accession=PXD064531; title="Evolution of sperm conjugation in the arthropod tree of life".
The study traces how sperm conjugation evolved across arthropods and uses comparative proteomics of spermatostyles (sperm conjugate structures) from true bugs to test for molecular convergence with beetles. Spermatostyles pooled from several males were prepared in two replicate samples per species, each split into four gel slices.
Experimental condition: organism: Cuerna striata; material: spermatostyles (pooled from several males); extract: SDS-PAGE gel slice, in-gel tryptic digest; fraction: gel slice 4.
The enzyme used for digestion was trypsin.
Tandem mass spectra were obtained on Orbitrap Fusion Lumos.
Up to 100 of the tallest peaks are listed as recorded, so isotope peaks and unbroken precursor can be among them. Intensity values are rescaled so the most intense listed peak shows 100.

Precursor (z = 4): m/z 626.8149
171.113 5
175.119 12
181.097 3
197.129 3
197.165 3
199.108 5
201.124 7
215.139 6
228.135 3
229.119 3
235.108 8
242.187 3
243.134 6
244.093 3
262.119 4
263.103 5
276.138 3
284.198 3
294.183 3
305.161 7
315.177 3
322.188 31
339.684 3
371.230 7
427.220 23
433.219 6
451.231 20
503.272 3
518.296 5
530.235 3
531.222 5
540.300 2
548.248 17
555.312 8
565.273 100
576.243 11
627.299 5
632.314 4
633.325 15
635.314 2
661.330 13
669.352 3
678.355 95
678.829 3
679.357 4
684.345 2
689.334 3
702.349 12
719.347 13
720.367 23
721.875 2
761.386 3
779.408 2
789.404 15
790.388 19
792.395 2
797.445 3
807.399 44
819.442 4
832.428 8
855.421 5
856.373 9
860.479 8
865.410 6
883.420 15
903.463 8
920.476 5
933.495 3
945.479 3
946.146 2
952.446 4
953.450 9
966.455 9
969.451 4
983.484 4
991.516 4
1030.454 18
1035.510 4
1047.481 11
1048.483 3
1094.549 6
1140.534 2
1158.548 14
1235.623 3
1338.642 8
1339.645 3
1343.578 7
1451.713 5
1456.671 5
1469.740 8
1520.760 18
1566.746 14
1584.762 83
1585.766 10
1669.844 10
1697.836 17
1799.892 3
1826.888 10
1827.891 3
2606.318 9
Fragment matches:
internal PT-CO: 171.11
y1: 175.12
internal PT-H2O: 181.10
internal TL-H2O: 197.13
internal PT: 199.11
internal LD-CO: 201.12
internal TL: 215.14
internal LN: 228.14
internal LD: 229.12
internal FD-CO: 235.11
b2: 242.19
internal IE: 243.13
internal NE: 244.09
internal FD: 263.10
internal M[Oxidation]K: 276.14
y2-NH3: 305.16
y2: 322.19
y5 2+: 339.68
b3: 371.23
internal PTLD: 427.22
y3-H2O: 433.22
y3: 451.23
b4: 518.30
internal PTLDL: 540.30
y4-NH3: 548.25
y4: 565.27
b5: 633.33
y5-NH3: 661.33
y5: 678.36
b11 2+: 678.83
y5 isotope: 679.36
b6-H2O: 702.35
y6: 807.40
a7: 855.42
b7-H2O: 865.41
b7: 883.42
y7-NH3: 903.46
y7: 920.48
b8-CH4SO: 966.46
b8: 1030.45
y8: 1035.51
b9-CH4SO: 1094.55
b9-H2O: 1140.53
b9: 1158.55
b11-H2O: 1338.64
b11-H2O isotope: 1339.65
b12-H2O: 1451.71
b12: 1469.74
b13-CH4SO: 1520.76
b13-H2O: 1566.75
b13: 1584.76
b13 isotope: 1585.77
a14: 1669.84
b14: 1697.84
b15: 1826.89
b15 isotope: 1827.89
Call: KIEFDSYM[Oxidation]KPTLDLELNEFR
Confidence: firm
Runners-up: none in contention
Formula: C113H174N26O36S
Precursor mass error: +0.0 ppm
Share of listed intensity explained: 75%
Bonds covered: 16 of 19
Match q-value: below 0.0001
Neutral mass: 2503.230 Da
Order not fixed by the main ion series: K1-I2, S6-Y7, P10-T11